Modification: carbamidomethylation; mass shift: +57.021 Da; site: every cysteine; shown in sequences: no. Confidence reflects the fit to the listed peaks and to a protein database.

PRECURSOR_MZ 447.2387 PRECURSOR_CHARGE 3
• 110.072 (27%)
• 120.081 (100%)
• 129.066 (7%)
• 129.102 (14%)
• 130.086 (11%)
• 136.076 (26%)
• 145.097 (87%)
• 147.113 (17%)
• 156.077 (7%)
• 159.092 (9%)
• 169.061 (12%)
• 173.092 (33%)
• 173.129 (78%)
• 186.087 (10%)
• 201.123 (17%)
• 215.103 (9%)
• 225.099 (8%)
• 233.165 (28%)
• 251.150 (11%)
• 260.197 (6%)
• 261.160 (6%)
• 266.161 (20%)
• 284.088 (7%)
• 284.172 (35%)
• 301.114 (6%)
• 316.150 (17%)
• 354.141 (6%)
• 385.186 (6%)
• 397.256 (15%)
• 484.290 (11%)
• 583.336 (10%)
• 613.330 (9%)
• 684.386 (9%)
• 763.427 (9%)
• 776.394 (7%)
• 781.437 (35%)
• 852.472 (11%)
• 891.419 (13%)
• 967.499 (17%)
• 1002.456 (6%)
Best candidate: TATVDAPTWIHK - 99%
Formula: C61H94N16O18
Mass error: +0.8 ppm
Bonds covered: 9 of 11
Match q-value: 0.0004
Residues whose order the peaks leave open: T1-A2, T3-V4
Peak labels: a2 at 145.097; int TV-CO at 173.129; y6 at 781.437; y2 at 284.172; b2 at 173.092; H immonium at 110.072; y2-H2O at 266.161; int TV at 201.123; y1 at 147.113; y8 at 967.499; int TVD at 316.150; y3 at 397.256; y1-H2O at 129.102; y1-NH3 at 130.086; y7 at 852.472; int IH at 251.150; y4 at 583.336; y6-H2O at 763.427; W immonium at 159.092; y5 at 684.386; int VD at 215.103; int PTW at 385.186

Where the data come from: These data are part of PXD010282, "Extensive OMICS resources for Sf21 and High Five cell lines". Organisms in this study: Spodoptera frugiperda and Trichoplusia ni. Sample details: strain: Sf21; material: cells; extract: tryptic peptides, high pH reversed-phase prefractionated; method: MaxQuant Andromeda peak list, HCD FTMS. Protein digestion was performed with trypsin. These are deconvoluted peaks, so an ion of higher charge, the precursor included, can appear at its 1+ m/z.